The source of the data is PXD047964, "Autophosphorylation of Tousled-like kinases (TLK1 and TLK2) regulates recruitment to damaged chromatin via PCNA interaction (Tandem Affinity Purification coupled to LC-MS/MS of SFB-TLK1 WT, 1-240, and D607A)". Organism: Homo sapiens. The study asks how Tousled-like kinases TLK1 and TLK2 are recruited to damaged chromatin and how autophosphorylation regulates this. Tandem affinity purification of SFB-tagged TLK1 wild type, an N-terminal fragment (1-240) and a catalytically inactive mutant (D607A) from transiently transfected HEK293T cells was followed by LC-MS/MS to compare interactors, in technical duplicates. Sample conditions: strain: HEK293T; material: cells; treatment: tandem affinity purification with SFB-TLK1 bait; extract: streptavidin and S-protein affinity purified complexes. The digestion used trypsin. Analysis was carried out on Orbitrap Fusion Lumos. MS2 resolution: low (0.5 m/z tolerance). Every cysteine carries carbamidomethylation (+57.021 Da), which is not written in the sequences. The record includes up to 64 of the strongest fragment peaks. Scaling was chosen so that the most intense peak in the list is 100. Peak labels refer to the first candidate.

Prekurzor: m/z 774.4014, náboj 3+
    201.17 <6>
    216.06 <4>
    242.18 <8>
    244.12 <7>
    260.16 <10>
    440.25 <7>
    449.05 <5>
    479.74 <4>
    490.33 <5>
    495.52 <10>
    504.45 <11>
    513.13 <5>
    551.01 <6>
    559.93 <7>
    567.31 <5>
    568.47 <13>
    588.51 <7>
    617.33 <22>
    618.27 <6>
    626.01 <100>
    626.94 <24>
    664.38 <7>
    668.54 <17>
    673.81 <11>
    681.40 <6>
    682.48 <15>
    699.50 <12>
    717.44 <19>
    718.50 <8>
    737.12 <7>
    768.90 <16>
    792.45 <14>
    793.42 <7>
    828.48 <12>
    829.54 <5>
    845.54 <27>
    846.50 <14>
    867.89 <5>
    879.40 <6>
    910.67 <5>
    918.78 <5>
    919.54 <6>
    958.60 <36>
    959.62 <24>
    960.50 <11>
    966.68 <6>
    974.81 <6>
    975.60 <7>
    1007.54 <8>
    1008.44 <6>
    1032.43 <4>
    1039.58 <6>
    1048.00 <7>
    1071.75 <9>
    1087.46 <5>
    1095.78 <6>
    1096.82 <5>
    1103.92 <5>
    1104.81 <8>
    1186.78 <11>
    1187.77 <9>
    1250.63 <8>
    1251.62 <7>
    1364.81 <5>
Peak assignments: no ion series assigned
Ranking: no reliable match